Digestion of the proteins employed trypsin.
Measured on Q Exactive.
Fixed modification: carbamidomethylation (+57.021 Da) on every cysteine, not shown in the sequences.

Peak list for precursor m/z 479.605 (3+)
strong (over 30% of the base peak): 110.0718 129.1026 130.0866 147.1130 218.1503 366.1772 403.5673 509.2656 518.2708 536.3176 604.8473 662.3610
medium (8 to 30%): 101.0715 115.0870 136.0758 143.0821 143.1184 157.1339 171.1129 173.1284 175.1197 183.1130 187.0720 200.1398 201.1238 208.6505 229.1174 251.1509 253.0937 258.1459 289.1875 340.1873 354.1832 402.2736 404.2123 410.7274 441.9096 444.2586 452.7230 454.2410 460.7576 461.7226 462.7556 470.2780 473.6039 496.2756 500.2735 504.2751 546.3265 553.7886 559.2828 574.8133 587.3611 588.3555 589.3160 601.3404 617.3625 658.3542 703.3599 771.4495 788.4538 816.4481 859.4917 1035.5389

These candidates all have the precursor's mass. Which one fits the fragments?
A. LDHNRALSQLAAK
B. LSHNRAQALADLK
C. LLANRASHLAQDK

A - LDHNRALSQLAAK.

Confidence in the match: 0.99
Peak assignments:
ion	m/z
imm. Q	101.0715
imm. H	110.0718
int AA-CO	115.0870
y1-H2O	129.1026
y1-NH3	130.0866
int AA	143.0821
y1	147.1130
y2-H2O	200.1398
a2	201.1238
y2	218.1503
b2	229.1174
int DH	253.0937
y3	289.1875
b6(2+)	354.1832
b3	366.1772
y4	402.2736
y11(3+)	403.5673
b7(2+)	410.7274
y12(3+)	441.9096
b8(2+)	454.2410
parent-H2O(3+)	473.6039
b9-H2O(2+)	509.2656
b9(2+)	518.2708
y10(2+)	536.3176
b10(2+)	574.8133
y11(2+)	604.8473
y6	617.3625
y12(2+)	662.3610
b9	1035.5389